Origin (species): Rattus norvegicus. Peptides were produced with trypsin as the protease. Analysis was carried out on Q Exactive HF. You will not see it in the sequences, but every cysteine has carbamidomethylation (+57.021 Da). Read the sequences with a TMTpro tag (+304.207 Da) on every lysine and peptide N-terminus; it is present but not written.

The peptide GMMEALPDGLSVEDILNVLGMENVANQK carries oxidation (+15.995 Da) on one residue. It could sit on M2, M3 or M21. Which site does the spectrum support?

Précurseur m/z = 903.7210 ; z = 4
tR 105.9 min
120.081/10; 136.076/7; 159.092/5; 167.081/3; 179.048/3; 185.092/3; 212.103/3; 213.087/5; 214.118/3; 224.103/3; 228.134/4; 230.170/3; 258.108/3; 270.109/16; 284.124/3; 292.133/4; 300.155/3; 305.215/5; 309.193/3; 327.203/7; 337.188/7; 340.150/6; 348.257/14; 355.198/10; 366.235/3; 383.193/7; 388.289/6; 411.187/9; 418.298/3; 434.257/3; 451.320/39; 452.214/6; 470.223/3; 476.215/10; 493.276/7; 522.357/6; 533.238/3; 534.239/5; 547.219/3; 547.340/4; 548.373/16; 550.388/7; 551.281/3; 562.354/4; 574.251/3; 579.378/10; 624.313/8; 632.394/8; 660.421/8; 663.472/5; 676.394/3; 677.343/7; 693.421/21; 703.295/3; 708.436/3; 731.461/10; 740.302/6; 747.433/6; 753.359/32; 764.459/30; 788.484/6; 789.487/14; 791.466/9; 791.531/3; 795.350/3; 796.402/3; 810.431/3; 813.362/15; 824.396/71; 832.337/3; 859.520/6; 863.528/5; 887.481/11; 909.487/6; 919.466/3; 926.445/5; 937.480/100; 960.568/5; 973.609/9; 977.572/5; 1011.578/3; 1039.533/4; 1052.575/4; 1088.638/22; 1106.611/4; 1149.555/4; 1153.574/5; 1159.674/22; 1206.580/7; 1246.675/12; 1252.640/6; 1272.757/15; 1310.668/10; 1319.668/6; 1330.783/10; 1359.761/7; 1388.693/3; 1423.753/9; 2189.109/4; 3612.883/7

The fragment evidence, b4 at 753.359, b5 at 824.396 and b6 at 937.480, agrees with M21 but not with M3. The ions b4 at 753.359, b5 at 824.396 and b6 at 937.480 fit M21 and not M2. The modification is located at M21, i.e. GMMEALPDGLSVEDILNVLGM[+15.9949]ENVANQK.

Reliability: 0.99
Matched peaks:
| m/z | ion |
|---|---|
| 937.480 | b6 |
| 824.396 | b5 |
| 451.320 | y1 |
| 753.359 | b4 |
| 764.459 | y4 |
| 693.421 | y3 |
| 270.109 | int(PDG) |
| 1246.675 | y9-CH4SO |
| 1310.668 | y9 |
| 579.378 | y2 |
| 1423.753 | y10 |
| 624.313 | b3 |
| 1359.761 | y10-CH4SO |
| 493.276 | b2 |
| 1206.580 | b9 |
| 327.203 | int(LNV) |
| 383.193 | int(LPDG) |
| 747.433 | y4-NH3 |
| 1319.668 | b10 |
| 909.487 | a6 |
| 863.528 | y5 |
| 977.572 | y6 |
| 305.215 | cleaved tag |
| 213.087 | int(PD) |
| 562.354 | y2-NH3 |
| 1106.611 | y7 |
| 1149.555 | b8 |
| 2189.109 | b18 |
| 228.134 | int(LN) |
| 470.223 | int(PDGLS) |
| 676.394 | y3-NH3 |
| 919.466 | b6-H2O |
| 1388.693 | b11-H2O |
| 796.402 | a5 |
| 185.092 | int(PD-CO) |
| 214.118 | int(NV) |